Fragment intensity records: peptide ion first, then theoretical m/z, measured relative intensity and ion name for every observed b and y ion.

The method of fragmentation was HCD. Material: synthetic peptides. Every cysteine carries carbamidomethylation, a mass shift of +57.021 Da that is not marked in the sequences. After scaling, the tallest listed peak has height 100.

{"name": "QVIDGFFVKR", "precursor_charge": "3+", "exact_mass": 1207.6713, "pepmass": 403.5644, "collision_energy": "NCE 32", "mz_values": [175.1190, 201.6448, 228.1343, 275.1790, 303.2139, 348.7132, 377.2239, 402.2823, 434.7374, 491.2794, 549.3508, 696.4191, 753.4406, 868.4676], "intensity_values": [66, 1, 3, 21, 36, 14, 28, 71, 40, 7, 100, 11, 32, 44], "annotation": ["y1", "y3^2", "b2", "y4^2", "y2", "y5^2", "y6^2", "y3", "y7^2", "y8^2", "y4", "y5", "y6", "y7"]}

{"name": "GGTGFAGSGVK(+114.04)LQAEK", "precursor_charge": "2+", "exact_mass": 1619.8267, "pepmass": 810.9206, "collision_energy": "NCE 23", "mz_values": [147.1128, 216.0979, 273.1194, 276.1554, 347.1925, 420.1878, 475.2511, 491.2249, 548.2463, 565.8118, 588.3351, 601.3304, 635.2784, 674.8646, 692.2998, 703.3754, 737.8679, 753.8992, 782.4099, 791.3682, 830.4730, 929.5414, 986.5629, 1033.5061, 1073.5950, 1130.6165, 1146.5902, 1201.6536, 1274.6488, 1345.6859, 1348.7219, 1474.7285], "intensity_values": [9, 2, 3, 9, 25, 18, 22, 19, 6, 5, 25, 12, 7, 16, 2, 31, 6, 36, 11, 13, 35, 10, 40, 18, 27, 100, 16, 64, 17, 7, 3, 6], "annotation": ["y1", "b3", "b4", "y2", "y3", "b5", "y4", "b6", "b7", "y10^2", "y5", "y11^2", "b8", "y12^2", "b9", "y13^2", "b15^2", "y14^2", "y15^2", "b10", "y6", "y7", "y8", "b11", "y9", "y10", "b12", "y11", "b13", "b14", "y12", "b15"]}

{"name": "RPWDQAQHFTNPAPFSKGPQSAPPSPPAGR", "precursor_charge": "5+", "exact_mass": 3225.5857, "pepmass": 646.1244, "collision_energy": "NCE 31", "mz_values": [175.1190, 200.6188, 249.1452, 254.1611, 341.1876, 389.7140, 400.2303, 497.2831, 510.2439, 555.2674, 583.7781, 634.3020, 673.8624, 681.3679, 683.3260, 689.3379, 691.3234, 717.3784, 739.8499, 775.3684, 778.4206, 839.4390, 849.4577, 882.4217, 897.4290, 936.4897, 940.9450, 1019.4806, 1161.6011, 1218.6226, 1381.6396, 1549.7295], "intensity_values": [2, 2, 15, 2, 8, 45, 15, 22, 12, 5, 10, 11, 2, 31, 10, 2, 100, 3, 7, 17, 23, 25, 2, 11, 3, 2, 2, 3, 3, 5, 2, 1], "annotation": ["y1", "y4^2", "y5^2", "b2", "y7^2", "y8^2", "y4", "y5", "b8^2", "b4", "b9^2", "b10^2", "y14^2", "y7", "b5", "b18^3", "b11^2", "y15^2", "b12^2", "b13^2", "y8", "y17^2", "y9", "b7", "b15^2", "y10", "b16^2", "b8", "y12", "y13", "b11", "b13"]}

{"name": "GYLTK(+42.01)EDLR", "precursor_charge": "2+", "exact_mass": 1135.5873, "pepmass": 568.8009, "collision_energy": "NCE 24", "mz_values": [175.1190, 221.0921, 288.2030, 334.1761, 351.6927, 402.2165, 403.2299, 435.2238, 458.7585, 532.2725, 540.2902, 605.3293, 702.3781, 734.3719, 803.4258, 849.3989, 916.5098, 962.4829], "intensity_values": [5, 39, 24, 22, 3, 24, 7, 11, 75, 26, 3, 4, 40, 1, 100, 3, 42, 1], "annotation": ["y1", "b2", "y2", "b3", "y5^2", "y6^2", "y3", "b4", "y7^2", "y4", "y8^2", "b5", "y5", "b6", "y6", "b7", "y7", "b8"]}

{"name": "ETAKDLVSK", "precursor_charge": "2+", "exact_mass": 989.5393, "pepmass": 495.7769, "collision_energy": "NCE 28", "mz_values": [147.1128, 231.0975, 234.1448, 302.1347, 333.2133, 345.2133, 380.7318, 430.2296, 431.2556, 446.2973, 545.2566, 561.3243, 658.3406, 689.4192, 757.4091, 760.4564, 844.4411, 861.5040], "intensity_values": [41, 14, 100, 2, 12, 7, 25, 3, 55, 23, 12, 30, 10, 19, 13, 37, 7, 3], "annotation": ["y1", "b2", "y2", "b3", "y3", "y6^2", "y7^2", "b4", "y8^2", "y4", "b5", "y5", "b6", "y6", "b7", "y7", "b8", "y8"]}